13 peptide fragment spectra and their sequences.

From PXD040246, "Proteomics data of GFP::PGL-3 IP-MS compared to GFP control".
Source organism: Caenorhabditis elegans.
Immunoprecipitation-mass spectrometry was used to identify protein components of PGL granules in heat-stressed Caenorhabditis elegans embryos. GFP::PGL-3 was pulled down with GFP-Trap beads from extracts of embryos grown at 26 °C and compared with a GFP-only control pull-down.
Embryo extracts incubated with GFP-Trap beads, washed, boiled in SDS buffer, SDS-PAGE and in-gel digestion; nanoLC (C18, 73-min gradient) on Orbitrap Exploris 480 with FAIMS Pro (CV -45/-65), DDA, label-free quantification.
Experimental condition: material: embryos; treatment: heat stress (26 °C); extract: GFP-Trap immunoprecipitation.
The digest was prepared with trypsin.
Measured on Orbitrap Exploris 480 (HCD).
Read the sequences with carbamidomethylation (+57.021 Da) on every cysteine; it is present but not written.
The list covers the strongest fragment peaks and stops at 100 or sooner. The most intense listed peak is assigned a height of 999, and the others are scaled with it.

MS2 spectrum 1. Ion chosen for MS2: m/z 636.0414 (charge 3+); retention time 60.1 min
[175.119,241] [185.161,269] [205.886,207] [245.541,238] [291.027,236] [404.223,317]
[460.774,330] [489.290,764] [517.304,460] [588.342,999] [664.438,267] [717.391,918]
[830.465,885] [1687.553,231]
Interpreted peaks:
| m/z | ion |
|---|---|
| 175.12 | y1 |
| 404.22 | y3 |
| 517.30 | y4 |
| 588.34 | y5 |
| 664.44 | b6 |
| 717.39 | y6 |
| 830.47 | y7 |
Leading candidate: VPLLLQQQGVLEAITQR 0.90
Chemical formula: C85H148N24O25 | Explained intensity: 64% | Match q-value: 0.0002

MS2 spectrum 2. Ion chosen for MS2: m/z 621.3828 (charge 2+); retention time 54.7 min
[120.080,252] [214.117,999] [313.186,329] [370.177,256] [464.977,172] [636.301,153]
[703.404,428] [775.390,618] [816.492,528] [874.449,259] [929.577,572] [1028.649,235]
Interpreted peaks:
| m/z | ion |
|---|---|
| 214.12 | b2 |
| 313.19 | b3 |
| 703.40 | y6 |
| 816.49 | y7 |
| 929.58 | y8 |
| 1028.65 | y9 |
Leading candidate: VNVLLQSLISR 0.90
Chemical formula: C55H100N16O16 | Explained intensity: 64% | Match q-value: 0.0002

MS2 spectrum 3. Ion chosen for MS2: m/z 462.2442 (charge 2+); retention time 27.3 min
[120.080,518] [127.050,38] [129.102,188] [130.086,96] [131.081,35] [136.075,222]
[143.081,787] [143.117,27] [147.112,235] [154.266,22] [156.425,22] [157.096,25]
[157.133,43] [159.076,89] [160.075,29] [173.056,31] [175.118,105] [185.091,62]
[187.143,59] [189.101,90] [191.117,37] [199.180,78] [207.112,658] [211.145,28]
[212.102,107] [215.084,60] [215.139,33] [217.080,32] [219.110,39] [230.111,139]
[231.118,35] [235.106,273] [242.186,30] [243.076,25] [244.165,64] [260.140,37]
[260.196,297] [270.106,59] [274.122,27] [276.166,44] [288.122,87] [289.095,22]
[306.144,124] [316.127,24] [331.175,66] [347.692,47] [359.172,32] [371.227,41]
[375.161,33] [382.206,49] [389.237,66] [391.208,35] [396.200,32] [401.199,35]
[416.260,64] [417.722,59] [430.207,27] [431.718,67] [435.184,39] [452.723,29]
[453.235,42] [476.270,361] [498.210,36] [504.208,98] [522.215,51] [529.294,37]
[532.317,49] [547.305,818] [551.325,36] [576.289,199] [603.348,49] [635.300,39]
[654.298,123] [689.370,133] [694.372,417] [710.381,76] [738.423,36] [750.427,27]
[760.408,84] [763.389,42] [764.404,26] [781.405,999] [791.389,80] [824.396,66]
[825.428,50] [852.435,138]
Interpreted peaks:
| m/z | ion |
|---|---|
| 120.08 | imm(F) |
| 129.10 | y1-H2O |
| 130.09 | y1-NH3 |
| 131.08 | internal AS-CO |
| 143.08 | b2 |
| 147.11 | y1 |
| 159.08 | internal AS |
| 191.12 | internal FA-CO |
| 207.11 | internal SF-CO |
| 212.10 | b3-H2O |
| 217.08 | internal SE |
| 219.11 | internal FA |
| 230.11 | b3 |
| 235.11 | internal SF |
| 242.19 | y2-H2O |
| 260.20 | y2 |
| 306.14 | internal ASF |
| 347.69 | y6++ |
| 359.17 | b4-H2O |
| 371.23 | y3-H2O |
| 382.21 | y7-H2O++ |
| 389.24 | y3 |
| 391.21 | y7++ |
| 401.20 | internal ASEL |
| 417.72 | y8-H2O++ |
| 430.21 | b5-H2O |
| 435.18 | internal FASE |
| 453.24 | precursor-H2O++ |
| 476.27 | y4 |
| 529.29 | y5-H2O |
| 547.31 | y5 |
| 694.37 | y6 |
| 763.39 | y7-H2O |
| 781.41 | y7 |
| 852.44 | y8 |
Leading candidate: AASFASELK 0.99
Chemical formula: C41H66N10O14 | Explained intensity: 70% | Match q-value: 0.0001

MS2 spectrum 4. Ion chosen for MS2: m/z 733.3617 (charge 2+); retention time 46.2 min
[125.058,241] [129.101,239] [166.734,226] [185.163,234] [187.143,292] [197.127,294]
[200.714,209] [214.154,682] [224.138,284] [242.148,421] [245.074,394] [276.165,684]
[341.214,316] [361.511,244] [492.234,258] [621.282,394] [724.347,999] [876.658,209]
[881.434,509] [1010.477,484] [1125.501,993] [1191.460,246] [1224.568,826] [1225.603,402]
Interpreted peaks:
| m/z | ion |
|---|---|
| 214.15 | a2 |
| 224.14 | b2-H2O |
| 242.15 | b2 |
| 245.07 | internal DE |
| 276.17 | y2 |
| 341.21 | b3 |
| 492.23 | y4 |
| 621.28 | y5 |
| 724.35 | precursor-H2O++ |
| 881.43 | y7 |
| 1010.48 | y8 |
| 1125.50 | y9 |
| 1224.57 | y10 |
Leading candidate: QLVDEFLETDTR 0.99
Chemical formula: C63H100N16O24 | Explained intensity: 72% | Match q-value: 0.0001

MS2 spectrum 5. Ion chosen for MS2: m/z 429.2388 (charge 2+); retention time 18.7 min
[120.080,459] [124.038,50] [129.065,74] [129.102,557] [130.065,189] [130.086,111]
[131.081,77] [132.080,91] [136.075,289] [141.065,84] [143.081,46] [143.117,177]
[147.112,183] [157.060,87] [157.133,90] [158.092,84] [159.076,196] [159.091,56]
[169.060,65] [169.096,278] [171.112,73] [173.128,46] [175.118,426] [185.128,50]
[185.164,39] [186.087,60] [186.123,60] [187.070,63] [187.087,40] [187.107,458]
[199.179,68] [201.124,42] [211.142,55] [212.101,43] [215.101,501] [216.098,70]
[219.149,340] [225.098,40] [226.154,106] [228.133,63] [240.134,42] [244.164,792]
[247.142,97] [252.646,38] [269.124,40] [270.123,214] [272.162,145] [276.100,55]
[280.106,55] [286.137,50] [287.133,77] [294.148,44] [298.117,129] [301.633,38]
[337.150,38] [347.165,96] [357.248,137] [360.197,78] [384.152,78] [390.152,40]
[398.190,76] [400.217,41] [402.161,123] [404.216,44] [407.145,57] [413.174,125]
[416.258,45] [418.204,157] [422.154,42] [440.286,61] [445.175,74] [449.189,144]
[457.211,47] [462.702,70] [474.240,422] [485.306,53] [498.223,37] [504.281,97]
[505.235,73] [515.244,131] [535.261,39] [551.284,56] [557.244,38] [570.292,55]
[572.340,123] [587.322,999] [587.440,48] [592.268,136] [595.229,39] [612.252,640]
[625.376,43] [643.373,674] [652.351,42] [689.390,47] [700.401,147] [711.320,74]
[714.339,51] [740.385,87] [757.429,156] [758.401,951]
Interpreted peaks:
| m/z | ion |
|---|---|
| 129.10 | y1-H2O |
| 130.09 | y1-NH3 |
| 147.11 | y1 |
| 187.11 | a2 |
| 215.10 | b2 |
| 226.15 | y2-H2O |
| 244.16 | y2 |
| 269.12 | internal ASQ-H2O |
| 286.14 | b3 |
| 287.13 | internal ASQ |
| 357.25 | y3 |
| 400.22 | internal ASQL |
| 402.16 | internal DASQ |
| 485.31 | y4 |
| 572.34 | y5 |
| 643.37 | y6 |
| 740.39 | y7-H2O |
| 758.40 | y7 |
Leading candidate: VDASQLPK 0.99
Chemical formula: C37H64N10O13 | Explained intensity: 35% | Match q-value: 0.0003

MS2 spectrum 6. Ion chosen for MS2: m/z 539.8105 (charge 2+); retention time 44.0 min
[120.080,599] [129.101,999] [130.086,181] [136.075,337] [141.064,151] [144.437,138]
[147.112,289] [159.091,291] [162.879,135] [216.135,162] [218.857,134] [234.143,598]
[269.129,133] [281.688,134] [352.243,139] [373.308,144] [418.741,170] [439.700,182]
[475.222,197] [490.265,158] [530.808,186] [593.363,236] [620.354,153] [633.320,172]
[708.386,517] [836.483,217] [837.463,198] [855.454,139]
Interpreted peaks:
| m/z | ion |
|---|---|
| 120.08 | imm(F) |
| 129.10 | y1-H2O |
| 130.09 | y1-NH3 |
| 147.11 | y1 |
| 216.14 | y2-H2O |
| 234.14 | y2 |
| 418.74 | y7++ |
| 490.27 | internal KDFV |
| 530.81 | precursor-H2O++ |
| 593.36 | y5 |
| 633.32 | b5 |
| 708.39 | y6 |
| 836.48 | y7 |
Leading candidate: [Acetyl]-SLKDFVISK 0.99
Chemical formula: C50H83N11O15 | Explained intensity: 63% | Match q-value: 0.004

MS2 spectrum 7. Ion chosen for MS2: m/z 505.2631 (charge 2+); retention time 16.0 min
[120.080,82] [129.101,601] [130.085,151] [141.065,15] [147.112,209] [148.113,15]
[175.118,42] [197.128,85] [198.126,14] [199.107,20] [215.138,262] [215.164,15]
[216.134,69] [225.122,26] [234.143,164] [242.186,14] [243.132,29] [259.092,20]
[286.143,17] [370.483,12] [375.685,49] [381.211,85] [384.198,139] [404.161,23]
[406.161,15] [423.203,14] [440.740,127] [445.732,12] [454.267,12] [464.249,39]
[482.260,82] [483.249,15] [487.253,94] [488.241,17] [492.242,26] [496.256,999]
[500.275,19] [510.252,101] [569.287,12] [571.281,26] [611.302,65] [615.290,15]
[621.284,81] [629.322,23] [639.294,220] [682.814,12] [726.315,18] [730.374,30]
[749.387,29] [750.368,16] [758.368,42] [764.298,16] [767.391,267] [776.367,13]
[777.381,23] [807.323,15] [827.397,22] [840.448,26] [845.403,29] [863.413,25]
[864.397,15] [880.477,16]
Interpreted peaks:
| m/z | ion |
|---|---|
| 120.08 | imm(F) |
| 129.10 | y1-H2O |
| 130.09 | y1-NH3 |
| 147.11 | y1 |
| 148.11 | y1 13C |
| 215.14 | a2 |
| 216.13 | y2-H2O |
| 225.12 | b2-H2O |
| 234.14 | y2 |
| 242.19 | internal LK |
| 243.13 | b2 |
| 259.09 | internal EE |
| 375.69 | y6-NH3++ |
| 381.21 | y3 |
| 384.20 | y6++ |
| 406.16 | internal EEF |
| 423.20 | b7-H2O++ |
| 440.74 | y7++ |
| 482.26 | b4-H2O |
| 492.24 | y4-H2O |
| 496.26 | precursor-H2O++ |
| 510.25 | y4 |
| 611.30 | b5-H2O |
| 621.28 | y5-H2O |
| 639.29 | y5 |
| 749.39 | y6-H2O |
| 750.37 | y6-NH3 |
| 758.37 | b6-H2O |
| 767.39 | y6 |
| 845.40 | b7-H2O |
| 863.41 | b7 |
| 880.48 | y7 |
Leading candidate: ELKEEFSK 0.99
Chemical formula: C45H72N10O16 | Explained intensity: 85% | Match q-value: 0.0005

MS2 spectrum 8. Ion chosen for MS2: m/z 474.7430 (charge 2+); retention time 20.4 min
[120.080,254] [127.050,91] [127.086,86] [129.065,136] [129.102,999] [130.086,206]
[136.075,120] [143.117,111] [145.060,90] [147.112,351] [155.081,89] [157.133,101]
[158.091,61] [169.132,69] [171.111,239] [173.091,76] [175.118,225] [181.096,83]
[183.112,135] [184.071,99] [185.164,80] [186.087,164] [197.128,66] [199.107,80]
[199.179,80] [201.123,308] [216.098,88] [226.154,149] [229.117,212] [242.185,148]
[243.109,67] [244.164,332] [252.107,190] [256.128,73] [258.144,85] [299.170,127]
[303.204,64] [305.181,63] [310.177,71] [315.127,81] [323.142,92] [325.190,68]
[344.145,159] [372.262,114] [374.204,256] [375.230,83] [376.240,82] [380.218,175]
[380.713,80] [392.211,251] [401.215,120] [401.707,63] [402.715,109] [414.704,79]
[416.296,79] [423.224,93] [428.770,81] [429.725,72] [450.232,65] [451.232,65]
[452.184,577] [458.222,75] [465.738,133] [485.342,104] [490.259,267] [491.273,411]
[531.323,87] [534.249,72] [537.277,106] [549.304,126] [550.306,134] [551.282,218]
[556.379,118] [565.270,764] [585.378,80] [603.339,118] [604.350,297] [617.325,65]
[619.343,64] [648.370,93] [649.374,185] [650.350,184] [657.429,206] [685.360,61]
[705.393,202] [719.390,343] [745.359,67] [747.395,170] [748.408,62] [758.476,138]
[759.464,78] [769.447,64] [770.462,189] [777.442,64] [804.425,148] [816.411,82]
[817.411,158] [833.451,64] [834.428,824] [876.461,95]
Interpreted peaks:
| m/z | ion |
|---|---|
| 120.08 | imm(F) |
| 127.05 | b2-H2O |
| 129.10 | y1-H2O |
| 130.09 | y1-NH3 |
| 145.06 | b2 |
| 147.11 | y1 |
| 184.07 | b3-H2O |
| 258.14 | y2-H2O |
| 374.20 | y6++ |
| 402.72 | y7++ |
| 423.22 | y3 |
| 465.74 | precursor-H2O++ |
| 534.25 | y4-NH3 |
| 551.28 | y4 |
| 650.35 | y5 |
| 747.40 | y6 |
| 804.43 | y7 |
Leading candidate: GSGPVQFEK 0.99
Chemical formula: C42H65N11O14 | Explained intensity: 23% | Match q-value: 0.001

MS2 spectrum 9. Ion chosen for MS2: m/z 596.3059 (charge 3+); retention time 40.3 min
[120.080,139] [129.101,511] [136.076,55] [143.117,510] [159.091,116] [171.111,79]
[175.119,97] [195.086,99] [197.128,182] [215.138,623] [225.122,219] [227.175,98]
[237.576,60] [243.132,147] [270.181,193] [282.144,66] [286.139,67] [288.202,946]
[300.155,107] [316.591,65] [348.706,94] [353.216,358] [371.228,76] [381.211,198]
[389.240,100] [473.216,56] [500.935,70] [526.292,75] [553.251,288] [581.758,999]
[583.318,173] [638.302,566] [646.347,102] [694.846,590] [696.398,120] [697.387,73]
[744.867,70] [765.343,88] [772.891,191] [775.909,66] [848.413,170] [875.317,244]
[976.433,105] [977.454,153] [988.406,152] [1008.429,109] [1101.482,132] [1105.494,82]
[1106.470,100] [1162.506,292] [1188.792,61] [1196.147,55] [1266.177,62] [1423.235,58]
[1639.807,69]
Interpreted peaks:
| m/z | ion |
|---|---|
| 143.12 | internal LG-CO |
| 171.11 | internal LG |
| 175.12 | y1 |
| 215.14 | a2 |
| 225.12 | b2-H2O |
| 227.18 | internal LL |
| 243.13 | b2 |
| 270.18 | internal LGV |
| 282.14 | b3-H2O |
| 288.20 | y2 |
| 300.16 | b3 |
| 381.21 | b4-H2O |
| 553.25 | y9++ |
| 581.76 | y10++ |
| 638.30 | y11++ |
| 646.35 | y5 |
| 694.85 | y12++ |
| 772.89 | y14++ |
| 848.41 | y7 |
| 1008.43 | y8 |
| 1105.49 | y9 |
| 1162.51 | y10 |
Leading candidate: ELGVLLGPCSDKDDIR 0.99
Chemical formula: C75H127N21O27S | Explained intensity: 63% | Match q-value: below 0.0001

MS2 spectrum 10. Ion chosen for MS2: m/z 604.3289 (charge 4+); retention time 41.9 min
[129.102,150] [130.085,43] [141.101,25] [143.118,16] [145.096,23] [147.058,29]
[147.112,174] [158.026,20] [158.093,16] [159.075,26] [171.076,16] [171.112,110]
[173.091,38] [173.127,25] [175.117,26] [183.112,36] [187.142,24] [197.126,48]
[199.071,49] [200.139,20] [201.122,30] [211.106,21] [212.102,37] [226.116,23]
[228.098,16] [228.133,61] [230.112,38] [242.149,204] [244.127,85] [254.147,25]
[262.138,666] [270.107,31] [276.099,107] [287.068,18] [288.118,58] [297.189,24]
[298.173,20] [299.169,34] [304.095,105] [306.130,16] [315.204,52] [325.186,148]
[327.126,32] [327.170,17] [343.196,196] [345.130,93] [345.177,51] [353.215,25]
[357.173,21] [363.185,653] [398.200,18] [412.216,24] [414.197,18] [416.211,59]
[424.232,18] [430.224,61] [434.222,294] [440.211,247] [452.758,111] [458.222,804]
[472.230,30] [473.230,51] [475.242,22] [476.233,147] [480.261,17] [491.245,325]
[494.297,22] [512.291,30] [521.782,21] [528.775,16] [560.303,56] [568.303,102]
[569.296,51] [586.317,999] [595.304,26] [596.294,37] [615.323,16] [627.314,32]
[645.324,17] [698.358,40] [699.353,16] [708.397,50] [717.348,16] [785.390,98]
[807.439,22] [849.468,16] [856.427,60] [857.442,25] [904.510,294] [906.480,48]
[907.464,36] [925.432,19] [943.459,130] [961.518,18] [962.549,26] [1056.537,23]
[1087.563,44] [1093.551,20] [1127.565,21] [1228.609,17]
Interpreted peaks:
| m/z | ion |
|---|---|
| 158.09 | y1-NH3 |
| 175.12 | y1 |
| 200.14 | a2 |
| 211.11 | b2-NH3 |
| 228.13 | b2 |
| 299.17 | b3 |
| 472.23 | y9++ |
| 480.26 | b9++ |
| 512.29 | y4 |
| 528.78 | y10++ |
| 627.31 | y5 |
| 698.36 | y6 |
| 785.39 | y7 |
| 856.43 | y8 |
| 925.43 | y9-H2O |
| 943.46 | y9 |
| 1056.54 | y10 |
| 1127.57 | y11 |
| 1228.61 | y12 |
Leading candidate: INAVVLHPDNITAISASADSHIR 0.90
Chemical formula: C104H172N32O34 | Explained intensity: 8% | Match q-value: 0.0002

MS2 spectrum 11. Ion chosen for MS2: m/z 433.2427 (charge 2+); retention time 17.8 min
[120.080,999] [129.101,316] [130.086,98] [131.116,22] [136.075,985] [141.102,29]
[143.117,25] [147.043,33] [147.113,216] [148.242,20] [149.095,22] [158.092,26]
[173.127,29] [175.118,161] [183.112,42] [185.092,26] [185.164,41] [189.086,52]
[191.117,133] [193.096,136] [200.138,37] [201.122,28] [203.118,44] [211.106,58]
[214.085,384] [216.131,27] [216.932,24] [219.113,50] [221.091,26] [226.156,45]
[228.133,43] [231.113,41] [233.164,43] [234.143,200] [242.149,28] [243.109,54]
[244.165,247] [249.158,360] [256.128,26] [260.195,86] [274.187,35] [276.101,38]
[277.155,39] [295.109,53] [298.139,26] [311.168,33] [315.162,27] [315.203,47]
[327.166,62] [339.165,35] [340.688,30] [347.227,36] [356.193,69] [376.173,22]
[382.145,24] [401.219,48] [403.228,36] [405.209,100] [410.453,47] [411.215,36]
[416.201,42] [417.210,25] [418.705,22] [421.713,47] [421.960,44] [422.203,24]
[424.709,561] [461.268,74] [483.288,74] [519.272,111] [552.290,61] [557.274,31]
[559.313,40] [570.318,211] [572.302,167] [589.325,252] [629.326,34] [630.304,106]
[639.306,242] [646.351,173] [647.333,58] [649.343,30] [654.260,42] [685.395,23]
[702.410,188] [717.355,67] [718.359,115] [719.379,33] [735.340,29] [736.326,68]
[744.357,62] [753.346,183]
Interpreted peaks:
| m/z | ion |
|---|---|
| 129.10 | y1-H2O |
| 130.09 | y1-NH3 |
| 136.08 | imm(Y) |
| 147.11 | y1 |
| 216.13 | y2-H2O |
| 234.14 | y2 |
| 249.16 | a2 |
| 277.16 | b2 |
| 315.16 | internal NIS |
| 347.23 | y3 |
| 356.19 | internal LQN |
| 405.21 | b3 |
| 461.27 | y4 |
| 572.30 | y5-NH3 |
| 589.33 | y5 |
| 685.40 | y6-NH3 |
| 702.41 | y6 |
| 719.38 | b6 |
Leading candidate: YLQNISK 0.99
Chemical formula: C39H64N10O12 | Explained intensity: 34% | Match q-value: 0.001

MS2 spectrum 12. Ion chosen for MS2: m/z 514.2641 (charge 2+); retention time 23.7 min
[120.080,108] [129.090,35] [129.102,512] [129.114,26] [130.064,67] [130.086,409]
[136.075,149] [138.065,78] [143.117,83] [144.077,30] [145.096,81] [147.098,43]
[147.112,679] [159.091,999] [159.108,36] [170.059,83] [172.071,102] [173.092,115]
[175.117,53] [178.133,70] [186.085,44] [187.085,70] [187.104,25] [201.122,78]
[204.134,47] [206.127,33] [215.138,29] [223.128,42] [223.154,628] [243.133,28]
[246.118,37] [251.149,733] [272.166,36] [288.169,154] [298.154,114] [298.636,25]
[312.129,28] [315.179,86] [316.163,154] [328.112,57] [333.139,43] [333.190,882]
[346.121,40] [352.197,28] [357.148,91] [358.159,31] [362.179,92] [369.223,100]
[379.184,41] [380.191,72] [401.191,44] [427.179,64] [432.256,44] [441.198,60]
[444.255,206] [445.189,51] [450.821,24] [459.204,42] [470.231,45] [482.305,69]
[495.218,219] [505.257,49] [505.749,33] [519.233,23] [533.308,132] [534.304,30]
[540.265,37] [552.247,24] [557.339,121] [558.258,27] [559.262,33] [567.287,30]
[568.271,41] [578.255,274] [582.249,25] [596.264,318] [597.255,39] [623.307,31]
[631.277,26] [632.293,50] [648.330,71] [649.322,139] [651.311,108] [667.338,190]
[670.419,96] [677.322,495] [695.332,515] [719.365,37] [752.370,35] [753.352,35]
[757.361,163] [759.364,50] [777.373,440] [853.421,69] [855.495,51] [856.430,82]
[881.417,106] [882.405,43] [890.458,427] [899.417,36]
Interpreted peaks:
| m/z | ion |
|---|---|
| 129.10 | y1-H2O |
| 130.09 | y1-NH3 |
| 147.11 | y1 |
| 159.09 | imm(W) |
| 201.12 | internal TV |
| 215.14 | internal LE-CO |
| 223.15 | a2 |
| 243.13 | internal LE |
| 251.15 | b2 |
| 298.64 | b5++ |
| 315.18 | y2-H2O |
| 316.16 | y2-NH3 |
| 328.11 | internal EDT-H2O |
| 333.19 | y2 |
| 346.12 | internal EDT |
| 352.20 | a3 |
| 358.16 | internal LED |
| 362.18 | b3-H2O |
| 380.19 | b3 |
| 432.26 | y3 |
| 445.19 | internal EDTV |
| 459.20 | internal LEDT |
| 495.22 | b4 |
| 505.26 | precursor-H2O++ |
| 505.75 | precursor-NH3++ |
| 533.31 | y4 |
| 568.27 | a5 |
| 578.26 | b5-H2O |
| 596.26 | b5 |
| 648.33 | y5 |
| 667.34 | a6 |
| 677.32 | b6-H2O |
| 695.33 | b6 |
| 759.36 | y6-H2O |
| 777.37 | y6 |
| 853.42 | a7 |
| 881.42 | b7 |
| 890.46 | y7 |
Leading candidate: HLEDTVWK 0.99
Chemical formula: C47H70N12O14 | Explained intensity: 70% | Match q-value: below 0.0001

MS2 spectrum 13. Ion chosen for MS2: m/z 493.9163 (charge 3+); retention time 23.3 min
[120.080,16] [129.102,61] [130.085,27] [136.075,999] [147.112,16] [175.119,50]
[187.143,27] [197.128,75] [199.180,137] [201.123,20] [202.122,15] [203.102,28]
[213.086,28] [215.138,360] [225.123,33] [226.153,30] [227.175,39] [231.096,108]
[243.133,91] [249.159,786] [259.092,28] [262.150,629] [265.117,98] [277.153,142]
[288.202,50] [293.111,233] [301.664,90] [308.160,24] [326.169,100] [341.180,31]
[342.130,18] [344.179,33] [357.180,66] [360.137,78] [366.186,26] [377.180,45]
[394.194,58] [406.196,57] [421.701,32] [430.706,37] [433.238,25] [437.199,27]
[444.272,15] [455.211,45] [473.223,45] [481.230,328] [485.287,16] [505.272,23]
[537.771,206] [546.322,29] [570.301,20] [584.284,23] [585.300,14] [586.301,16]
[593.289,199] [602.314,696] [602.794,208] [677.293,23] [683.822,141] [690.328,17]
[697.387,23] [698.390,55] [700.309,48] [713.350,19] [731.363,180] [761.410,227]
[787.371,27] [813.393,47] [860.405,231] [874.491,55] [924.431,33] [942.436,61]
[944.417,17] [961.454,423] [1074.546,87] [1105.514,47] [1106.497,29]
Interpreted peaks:
| m/z | ion |
|---|---|
| 136.08 | imm(Y) |
| 175.12 | y1 |
| 187.14 | internal IT-CO |
| 197.13 | internal IT-H2O |
| 203.10 | internal TE-CO |
| 213.09 | internal TE-H2O |
| 215.14 | internal IT |
| 225.12 | internal EI-H2O |
| 226.15 | internal PK |
| 231.10 | internal TE |
| 243.13 | internal EI |
| 249.16 | a2 |
| 259.09 | internal EE |
| 262.15 | y2 |
| 265.12 | internal YE-CO |
| 277.15 | b2 |
| 293.11 | internal YE |
| 301.66 | y5++ |
| 326.17 | internal EIT-H2O |
| 341.18 | internal PKD |
| 342.13 | internal TEE-H2O |
| 344.18 | internal EIT |
| 357.18 | y6-H2O++ |
| 360.14 | internal TEE |
| 366.19 | y6++ |
| 377.18 | y3 |
| 406.20 | b3 |
| 421.70 | y7-H2O++ |
| 430.71 | y7++ |
| 473.22 | internal EITE |
| 481.23 | y8++ |
| 505.27 | y4 |
| 537.77 | y9++ |
| 585.30 | y5-NH3 |
| 593.29 | y10-H2O++ |
| 683.82 | y11++ |
| 713.35 | y6-H2O |
| 731.36 | y6 |
| 860.41 | y7 |
| 944.42 | y8-NH3 |
| 961.45 | y8 |
| 1074.55 | y9 |
Leading candidate: LYEITEEPKDSR 0.99
Chemical formula: C64H102N16O24 | Explained intensity: 73% | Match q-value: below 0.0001